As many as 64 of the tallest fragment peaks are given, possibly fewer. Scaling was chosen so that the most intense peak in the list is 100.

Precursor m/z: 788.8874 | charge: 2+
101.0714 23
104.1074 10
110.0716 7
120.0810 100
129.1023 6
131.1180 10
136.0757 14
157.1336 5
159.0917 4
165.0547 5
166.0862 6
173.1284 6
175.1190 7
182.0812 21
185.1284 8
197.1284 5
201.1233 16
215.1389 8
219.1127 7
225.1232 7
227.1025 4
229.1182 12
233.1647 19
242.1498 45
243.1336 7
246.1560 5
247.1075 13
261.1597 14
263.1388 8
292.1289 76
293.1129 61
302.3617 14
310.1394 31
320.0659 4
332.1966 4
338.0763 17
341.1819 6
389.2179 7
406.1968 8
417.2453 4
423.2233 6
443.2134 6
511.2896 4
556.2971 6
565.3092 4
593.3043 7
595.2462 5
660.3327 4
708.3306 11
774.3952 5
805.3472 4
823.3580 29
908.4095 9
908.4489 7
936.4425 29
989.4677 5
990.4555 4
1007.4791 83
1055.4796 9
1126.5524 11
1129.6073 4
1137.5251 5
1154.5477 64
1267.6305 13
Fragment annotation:
182.0812 → y1 +Y
310.1394 → y2 +Q
423.2233 → y3 +L
229.1182 → b2 +VE
593.3043 → b5 +LNH
708.3306 → b6 +D
823.3580 → b7 +D
936.4425 → b8 +I
1007.4791 → b9 +A
1154.5477 → b10 +F
1267.6305 → b11 +L
292.1289 → y2-H2O
293.1129 → y2-NH3
406.1968 → y3-NH3
805.3472 → b7-H2O
989.4677 → b9-H2O
990.4555 → b9-NH3
1137.5251 → b10-NH3
201.1233 → a2
565.3092 → a5
908.4489 → a8
1126.5524 → a10
157.1336 → IA-CO internal
185.1284 → IA internal
215.1389 → EL-CO internal
219.1127 → AF internal
225.1232 → EL-H2O internal
233.1647 → FL-CO internal
242.1498 → LQ internal
243.1336 → EL internal
261.1597 → FL internal
332.1966 → IAF internal
389.2179 → FLQ internal
101.0714 → imm Q
110.0716 → imm H
120.0810 → imm F
136.0757 → imm Y
Proposed sequence: VELNHDDIAFLQY 0.99
Modifications: none
Error: +2.1 ppm
Intensity explained: 81%
Backbone bonds with an ion: 9 of 12
Measured neutral mass: 1575.760 Da
Specificity: one end was not made by the enzyme
Order not fixed by the main ion series: V1-E2, L3-H5

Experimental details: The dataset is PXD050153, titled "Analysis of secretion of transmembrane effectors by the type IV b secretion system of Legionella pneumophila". The sample analysed here came from Legionella pneumophila. Protease for the digest: trypsin. The fragmentation method was HCD, and the measurements were made on Q Exactive.